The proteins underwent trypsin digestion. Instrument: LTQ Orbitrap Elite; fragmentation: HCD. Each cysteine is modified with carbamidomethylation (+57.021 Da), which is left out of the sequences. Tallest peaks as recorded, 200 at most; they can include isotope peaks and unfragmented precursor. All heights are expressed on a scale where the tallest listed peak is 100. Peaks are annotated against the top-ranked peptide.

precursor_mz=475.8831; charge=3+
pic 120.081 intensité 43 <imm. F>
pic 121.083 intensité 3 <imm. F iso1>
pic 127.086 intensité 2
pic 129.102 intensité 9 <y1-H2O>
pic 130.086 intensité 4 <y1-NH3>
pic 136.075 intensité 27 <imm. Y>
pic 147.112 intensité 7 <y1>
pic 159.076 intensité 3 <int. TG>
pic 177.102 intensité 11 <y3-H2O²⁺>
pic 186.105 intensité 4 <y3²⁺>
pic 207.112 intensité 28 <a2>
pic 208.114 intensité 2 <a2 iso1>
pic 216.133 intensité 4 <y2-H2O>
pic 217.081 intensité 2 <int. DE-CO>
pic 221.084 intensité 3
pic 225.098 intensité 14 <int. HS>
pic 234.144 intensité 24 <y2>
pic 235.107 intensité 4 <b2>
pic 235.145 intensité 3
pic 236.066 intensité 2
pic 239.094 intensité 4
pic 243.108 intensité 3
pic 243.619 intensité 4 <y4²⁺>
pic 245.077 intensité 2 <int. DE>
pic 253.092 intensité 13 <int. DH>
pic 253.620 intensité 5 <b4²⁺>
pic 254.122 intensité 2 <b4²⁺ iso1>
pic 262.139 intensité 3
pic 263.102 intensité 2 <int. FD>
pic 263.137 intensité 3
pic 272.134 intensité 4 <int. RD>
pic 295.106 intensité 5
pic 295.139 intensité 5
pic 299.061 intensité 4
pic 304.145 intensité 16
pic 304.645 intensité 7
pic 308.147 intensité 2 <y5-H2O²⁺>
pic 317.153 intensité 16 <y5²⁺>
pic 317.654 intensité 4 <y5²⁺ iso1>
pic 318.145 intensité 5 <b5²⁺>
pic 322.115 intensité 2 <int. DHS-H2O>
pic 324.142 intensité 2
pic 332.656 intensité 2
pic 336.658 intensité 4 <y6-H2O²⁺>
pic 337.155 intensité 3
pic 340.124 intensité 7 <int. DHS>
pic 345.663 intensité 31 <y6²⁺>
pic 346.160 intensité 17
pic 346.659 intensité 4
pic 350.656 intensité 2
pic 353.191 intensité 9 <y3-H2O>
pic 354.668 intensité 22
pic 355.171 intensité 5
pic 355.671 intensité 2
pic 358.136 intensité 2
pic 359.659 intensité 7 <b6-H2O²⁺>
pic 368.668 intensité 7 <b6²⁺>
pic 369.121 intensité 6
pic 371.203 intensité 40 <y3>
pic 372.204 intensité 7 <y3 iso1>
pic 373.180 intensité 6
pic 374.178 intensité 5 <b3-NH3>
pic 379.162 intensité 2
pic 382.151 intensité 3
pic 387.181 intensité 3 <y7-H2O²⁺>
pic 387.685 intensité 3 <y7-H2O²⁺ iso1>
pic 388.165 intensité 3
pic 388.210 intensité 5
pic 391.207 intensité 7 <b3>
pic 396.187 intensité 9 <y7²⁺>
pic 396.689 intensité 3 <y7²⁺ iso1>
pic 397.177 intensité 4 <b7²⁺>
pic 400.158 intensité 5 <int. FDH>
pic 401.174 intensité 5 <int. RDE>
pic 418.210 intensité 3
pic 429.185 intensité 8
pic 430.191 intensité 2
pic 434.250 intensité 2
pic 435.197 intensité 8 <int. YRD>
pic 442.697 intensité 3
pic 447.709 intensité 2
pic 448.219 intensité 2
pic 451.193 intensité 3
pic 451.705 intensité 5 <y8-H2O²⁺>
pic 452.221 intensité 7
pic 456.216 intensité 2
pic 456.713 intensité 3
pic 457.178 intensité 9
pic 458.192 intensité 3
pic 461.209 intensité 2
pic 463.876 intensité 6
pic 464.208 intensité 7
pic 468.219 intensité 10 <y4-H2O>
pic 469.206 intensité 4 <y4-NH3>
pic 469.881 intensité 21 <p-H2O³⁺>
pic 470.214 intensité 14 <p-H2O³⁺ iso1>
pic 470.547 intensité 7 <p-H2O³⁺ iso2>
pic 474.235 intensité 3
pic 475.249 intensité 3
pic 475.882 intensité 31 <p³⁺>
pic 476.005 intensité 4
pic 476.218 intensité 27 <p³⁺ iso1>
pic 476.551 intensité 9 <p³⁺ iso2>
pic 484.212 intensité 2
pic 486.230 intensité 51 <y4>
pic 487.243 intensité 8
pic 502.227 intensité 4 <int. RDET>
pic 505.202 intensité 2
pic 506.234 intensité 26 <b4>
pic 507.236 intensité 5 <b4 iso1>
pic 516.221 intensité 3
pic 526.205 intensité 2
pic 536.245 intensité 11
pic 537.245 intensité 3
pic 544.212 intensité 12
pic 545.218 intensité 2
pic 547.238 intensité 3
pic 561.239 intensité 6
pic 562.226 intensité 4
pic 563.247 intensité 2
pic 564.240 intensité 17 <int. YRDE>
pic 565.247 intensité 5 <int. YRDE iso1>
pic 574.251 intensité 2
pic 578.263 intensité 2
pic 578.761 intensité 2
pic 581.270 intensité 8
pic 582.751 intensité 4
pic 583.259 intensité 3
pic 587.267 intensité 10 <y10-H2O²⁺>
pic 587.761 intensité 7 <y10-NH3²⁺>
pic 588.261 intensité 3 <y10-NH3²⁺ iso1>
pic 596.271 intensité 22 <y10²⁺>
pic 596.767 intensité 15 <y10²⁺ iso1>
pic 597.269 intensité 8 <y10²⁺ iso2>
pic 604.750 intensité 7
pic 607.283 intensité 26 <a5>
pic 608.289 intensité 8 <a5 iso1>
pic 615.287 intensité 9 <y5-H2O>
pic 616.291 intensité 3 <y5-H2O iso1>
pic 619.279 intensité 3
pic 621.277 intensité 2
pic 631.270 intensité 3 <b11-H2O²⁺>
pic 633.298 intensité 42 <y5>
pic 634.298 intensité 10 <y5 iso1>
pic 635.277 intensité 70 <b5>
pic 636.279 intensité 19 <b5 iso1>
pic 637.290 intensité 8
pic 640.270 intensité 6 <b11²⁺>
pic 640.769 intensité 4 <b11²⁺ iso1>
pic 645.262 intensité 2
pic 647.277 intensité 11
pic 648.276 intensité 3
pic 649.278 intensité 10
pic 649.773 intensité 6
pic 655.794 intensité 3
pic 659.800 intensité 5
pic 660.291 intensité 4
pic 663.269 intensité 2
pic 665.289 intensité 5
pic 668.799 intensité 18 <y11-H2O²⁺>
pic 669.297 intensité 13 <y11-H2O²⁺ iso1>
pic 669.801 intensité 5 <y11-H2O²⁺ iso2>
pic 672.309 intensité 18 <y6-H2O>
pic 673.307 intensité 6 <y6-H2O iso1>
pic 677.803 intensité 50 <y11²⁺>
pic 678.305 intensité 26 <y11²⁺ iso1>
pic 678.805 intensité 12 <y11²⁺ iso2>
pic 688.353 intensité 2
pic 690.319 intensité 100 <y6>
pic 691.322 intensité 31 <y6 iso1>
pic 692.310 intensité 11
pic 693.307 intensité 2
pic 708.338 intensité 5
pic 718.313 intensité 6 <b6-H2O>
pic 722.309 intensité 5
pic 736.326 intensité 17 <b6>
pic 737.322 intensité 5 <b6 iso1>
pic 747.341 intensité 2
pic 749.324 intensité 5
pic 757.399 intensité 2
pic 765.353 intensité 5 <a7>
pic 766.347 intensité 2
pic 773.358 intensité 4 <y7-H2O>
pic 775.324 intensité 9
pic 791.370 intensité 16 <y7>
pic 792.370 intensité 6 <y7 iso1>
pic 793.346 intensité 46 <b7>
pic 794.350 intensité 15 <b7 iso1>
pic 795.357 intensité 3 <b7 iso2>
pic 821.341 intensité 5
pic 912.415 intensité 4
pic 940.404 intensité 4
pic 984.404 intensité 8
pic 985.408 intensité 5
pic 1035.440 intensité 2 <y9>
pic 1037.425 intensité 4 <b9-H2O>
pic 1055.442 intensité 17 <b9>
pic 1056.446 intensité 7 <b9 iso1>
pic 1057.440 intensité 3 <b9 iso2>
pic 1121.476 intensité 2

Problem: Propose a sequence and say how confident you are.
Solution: AYRDETGFDHSK
Certainty: 99%

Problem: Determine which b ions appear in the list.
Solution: b2, b3, b4, b5, b6, b7, b9 and b11.

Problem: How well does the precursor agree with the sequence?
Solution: theoretical_mz=475.8846; error=-3.2 ppm.

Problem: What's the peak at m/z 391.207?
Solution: Peak at m/z 391.207, assigned b3: the first 3 residues (AYR), charge 1+.

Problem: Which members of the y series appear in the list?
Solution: y1, y2, y3, y4, y5, y6, y7, y9, y10 and y11.